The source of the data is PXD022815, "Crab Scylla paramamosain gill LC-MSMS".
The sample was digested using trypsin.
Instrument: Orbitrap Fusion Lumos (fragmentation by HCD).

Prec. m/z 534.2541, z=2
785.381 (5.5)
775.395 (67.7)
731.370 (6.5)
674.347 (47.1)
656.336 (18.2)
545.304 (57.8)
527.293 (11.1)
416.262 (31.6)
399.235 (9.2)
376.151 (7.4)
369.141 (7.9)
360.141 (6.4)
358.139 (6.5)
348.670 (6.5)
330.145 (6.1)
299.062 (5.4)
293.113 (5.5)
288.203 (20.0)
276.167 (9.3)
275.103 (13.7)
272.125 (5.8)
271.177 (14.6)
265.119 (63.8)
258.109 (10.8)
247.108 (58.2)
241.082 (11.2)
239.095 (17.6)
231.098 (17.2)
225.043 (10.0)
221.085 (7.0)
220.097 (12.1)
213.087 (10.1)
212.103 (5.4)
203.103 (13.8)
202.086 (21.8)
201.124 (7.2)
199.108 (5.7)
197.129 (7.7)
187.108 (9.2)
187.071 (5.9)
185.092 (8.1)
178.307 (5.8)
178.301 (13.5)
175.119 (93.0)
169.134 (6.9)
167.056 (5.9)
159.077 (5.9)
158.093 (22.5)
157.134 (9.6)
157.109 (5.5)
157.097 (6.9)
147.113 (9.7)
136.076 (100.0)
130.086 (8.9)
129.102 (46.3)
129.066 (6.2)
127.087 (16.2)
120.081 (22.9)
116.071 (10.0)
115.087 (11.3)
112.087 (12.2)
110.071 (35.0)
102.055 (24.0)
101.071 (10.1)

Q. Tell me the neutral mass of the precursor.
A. In daltons, 1066.494, from (m/z − 1.00728) × 2.

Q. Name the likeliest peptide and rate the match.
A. EYTEEQLR (very high)

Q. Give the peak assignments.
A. 101.071 (imm Q), 102.055 (a1), 112.087 (imm R-NH3), 136.076 (imm Y), 157.109 (y1-H2O), 158.093 (y1-NH3), 175.119 (y1), 203.103 (TE-CO internal), 213.087 (TE-H2O internal), 231.098 (TE internal), 258.109 (EQ internal), 265.119 (a2), 271.177 (y2-NH3), 275.103 (b2-H2O), 288.203 (y2), 293.113 (b2), 360.141 (TEE internal), 376.151 (b3-H2O), 399.235 (y3-NH3), 416.262 (y3), 527.293 (y4-H2O), 545.304 (y4), 656.336 (y5-H2O), 674.347 (y5), 775.395 (y6)

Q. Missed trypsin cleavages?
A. Missed sites: 0.

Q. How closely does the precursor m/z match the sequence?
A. theoretical_mz=534.2538; error=+0.5 ppm.

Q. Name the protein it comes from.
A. Thrombospondin-like N-terminal domain-containing protein (O3P69_007548, A0AAW0V070), residues 847 to 854.